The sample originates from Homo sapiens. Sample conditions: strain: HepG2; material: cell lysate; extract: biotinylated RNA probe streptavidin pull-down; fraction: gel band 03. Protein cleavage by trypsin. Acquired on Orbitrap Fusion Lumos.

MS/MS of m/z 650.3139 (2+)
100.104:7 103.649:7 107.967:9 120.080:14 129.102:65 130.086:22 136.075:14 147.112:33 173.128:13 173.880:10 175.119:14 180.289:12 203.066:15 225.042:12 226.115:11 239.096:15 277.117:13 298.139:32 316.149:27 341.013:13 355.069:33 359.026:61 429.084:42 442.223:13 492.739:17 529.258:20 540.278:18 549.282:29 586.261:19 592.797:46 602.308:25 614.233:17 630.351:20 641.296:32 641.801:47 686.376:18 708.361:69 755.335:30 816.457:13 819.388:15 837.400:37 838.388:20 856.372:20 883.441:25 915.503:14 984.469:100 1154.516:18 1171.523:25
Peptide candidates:
* DSIFEPAKGGEK, carrying a sodium ion in place of a proton (+21.982 Da) at an undetermined site - 0.90
Protein: Double-stranded RNA-specific adenosine deaminase (ADAR, P55265)
Location: 937-948
Protein's organism: Homo sapiens
Fragment matches:
m/z 147.11: y1+
m/z 298.14: y2+
m/z 540.28: y5+
m/z 708.36: y7+
m/z 837.40: y8+
m/z 984.47: y9+
m/z 492.74: y9++
m/z 549.28: y10++
m/z 592.80: y11++
m/z 203.07: b2+
m/z 316.15: b3+
m/z 129.10: y1-H2O+
m/z 130.09: y1-NH3+
m/z 819.39: y8-H2O+
m/z 641.30: prec-H2O++
m/z 641.80: prec-NH3++
m/z 277.12: int FE
m/z 120.08: imm(F)